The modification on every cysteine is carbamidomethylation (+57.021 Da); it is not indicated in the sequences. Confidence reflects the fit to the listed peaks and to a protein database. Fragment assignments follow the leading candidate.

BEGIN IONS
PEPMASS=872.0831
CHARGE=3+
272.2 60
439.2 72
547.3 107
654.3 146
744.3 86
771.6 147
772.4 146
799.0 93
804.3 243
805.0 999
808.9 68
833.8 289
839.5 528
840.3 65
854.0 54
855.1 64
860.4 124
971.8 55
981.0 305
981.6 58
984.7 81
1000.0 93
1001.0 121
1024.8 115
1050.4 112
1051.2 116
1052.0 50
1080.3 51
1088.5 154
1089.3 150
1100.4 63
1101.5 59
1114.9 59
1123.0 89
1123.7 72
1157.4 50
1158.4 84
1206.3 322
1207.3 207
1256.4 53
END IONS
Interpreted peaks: 272.2 y2 +PR, 439.2 y3 +S(+79.97), 654.3 y5 +SQ, 1256.4 y10, 744.3 b13++, 808.9 b14++ +E, 981.0 b17++ +ESQ, 1024.8 b18++ +S, 1088.5 b19++ +Q, 805.0 y14-H2O++, 1123.0 b20-H3PO4++, 1158.4 y10-H3PO4 or b10, 839.5 p-H3PO4+++
Putative peptide: NVKKEEFLIGSIEEESQSQS(+79.97)PR
Confidence in the match: 85%
Other candidates: other, probability 15%
Modifications: phosphorylation on S20; Elemental formula: C108H177N30O43P; Monoisotopic mass: 2613.2323 Da; Share of listed intensity explained: 48%; Backbone bonds with an ion: 7 of 21; Observed mass: 2613.227 Da; Order not fixed by the main ion series: N1-I12, E15-Q17, P21-R22

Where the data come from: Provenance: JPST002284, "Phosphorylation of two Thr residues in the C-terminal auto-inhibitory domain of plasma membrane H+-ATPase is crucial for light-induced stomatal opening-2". Derived from Arabidopsis thaliana. Recorded for this sample: material: guard cell protoplasts; extract: phosphopeptide enrichment (HAMMOC titania). Proteins were cut into peptides with trypsin. The peptides were measured on LTQ Orbitrap. Fragments were measured at unit resolution, so match them within 0.5 m/z.